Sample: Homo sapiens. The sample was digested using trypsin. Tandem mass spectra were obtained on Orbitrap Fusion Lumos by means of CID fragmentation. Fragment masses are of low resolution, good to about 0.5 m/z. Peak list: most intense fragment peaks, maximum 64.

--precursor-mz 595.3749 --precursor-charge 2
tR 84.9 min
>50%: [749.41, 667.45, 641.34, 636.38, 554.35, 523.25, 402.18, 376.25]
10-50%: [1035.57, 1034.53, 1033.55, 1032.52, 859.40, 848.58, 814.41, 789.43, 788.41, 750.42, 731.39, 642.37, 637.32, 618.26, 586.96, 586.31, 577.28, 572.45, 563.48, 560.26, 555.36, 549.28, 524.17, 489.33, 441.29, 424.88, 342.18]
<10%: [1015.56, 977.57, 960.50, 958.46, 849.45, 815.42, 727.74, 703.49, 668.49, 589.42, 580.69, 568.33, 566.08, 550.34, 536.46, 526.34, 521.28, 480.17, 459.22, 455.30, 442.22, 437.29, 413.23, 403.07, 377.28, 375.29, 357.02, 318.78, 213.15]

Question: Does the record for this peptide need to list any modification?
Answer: Affirmative: oxidation on M7 and a TMT 6/10/11-plex tag on K8.

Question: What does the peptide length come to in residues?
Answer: A total of 8 residues.

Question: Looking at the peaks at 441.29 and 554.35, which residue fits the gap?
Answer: Delta = 113.06; match: leucine or isoleucine (L/I) (residue mass 113.08).

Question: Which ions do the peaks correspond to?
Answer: 376.25 (y1 +K(tmt)), 523.25 (y2 +M(ox)), 636.38 (y3 +L), 749.41 (y4 +L), 375.29 (y4^2+), 848.58 (y5 +V), 424.88 (y5^2+), 977.57 (y6 +E), 489.33 (y6^2+), 213.15 (b2 +IV), 342.18 (b3 +E), 441.29 (b4 +V), 554.35 (b5 +L), 667.45 (b6 +L), 814.41 (b7 +M(ox)), 960.50 (y6-17), 536.46 (b5-18), 413.23 (a4), 526.34 (a5), 586.31 (precursor-18^2+), 377.28 (y1 13C), 442.22 (b4 13C), 524.17 (y2 13C), 555.36 (b5 13C), 637.32 (y3 13C), 668.49 (b6 13C), 750.42 (y4 13C), 815.42 (b7 13C), 849.45 (y5 13C)

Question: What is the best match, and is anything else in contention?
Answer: IVEVLLM(ox)K(tmt)
Reliability: 99%

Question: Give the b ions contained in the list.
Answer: b2, b3, b4, b5, b6 and b7.